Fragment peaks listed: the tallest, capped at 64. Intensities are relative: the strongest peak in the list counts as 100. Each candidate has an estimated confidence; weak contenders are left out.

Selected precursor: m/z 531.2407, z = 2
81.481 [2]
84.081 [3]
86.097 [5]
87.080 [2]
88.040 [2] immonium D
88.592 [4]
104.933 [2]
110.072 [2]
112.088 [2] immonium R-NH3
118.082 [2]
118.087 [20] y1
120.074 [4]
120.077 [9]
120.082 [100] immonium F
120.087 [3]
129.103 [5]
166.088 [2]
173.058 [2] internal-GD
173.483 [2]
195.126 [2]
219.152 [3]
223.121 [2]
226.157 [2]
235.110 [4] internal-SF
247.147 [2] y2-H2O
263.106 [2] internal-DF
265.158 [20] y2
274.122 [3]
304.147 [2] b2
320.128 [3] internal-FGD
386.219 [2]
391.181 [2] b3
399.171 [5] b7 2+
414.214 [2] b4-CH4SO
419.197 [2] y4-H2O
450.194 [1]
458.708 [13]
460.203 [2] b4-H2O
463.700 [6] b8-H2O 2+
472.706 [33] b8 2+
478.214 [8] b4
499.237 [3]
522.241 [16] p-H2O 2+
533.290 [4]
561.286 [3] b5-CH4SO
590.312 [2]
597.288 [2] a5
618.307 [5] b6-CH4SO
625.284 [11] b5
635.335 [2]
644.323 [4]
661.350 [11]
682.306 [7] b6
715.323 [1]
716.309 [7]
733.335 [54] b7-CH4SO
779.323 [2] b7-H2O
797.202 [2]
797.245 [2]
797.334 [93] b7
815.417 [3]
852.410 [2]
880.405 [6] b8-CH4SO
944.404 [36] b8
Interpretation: RM(+15.99)SSFGDFV
Confidence in the match: 0.99
Other contenders: nothing close
Modified residues: oxidation on M2; Chemical formula: C46H68N12O15S; Calculated monoisotopic mass: 1060.4648 Da; Bond coverage: 7 of 8; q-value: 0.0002; Source protein: Bifunctional purine biosynthesis protein ATIC (ATIC, P31939)

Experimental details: The sample material stems from Homo sapiens. Experimental condition: run type: fraction series; strain: SK-N-MC expressing HLA-A*02:01; material: cells; health: Ewing sarcoma; treatment: interferon gamma; dose: 100 IU/mL; time: 24 h; extract: HLA class I peptides (bb7.2 immunoprecipitation); fraction: 4. Protease treatment was omitted before the peptides were measured. Fragment spectra were generated by HCD and measured on Orbitrap Fusion.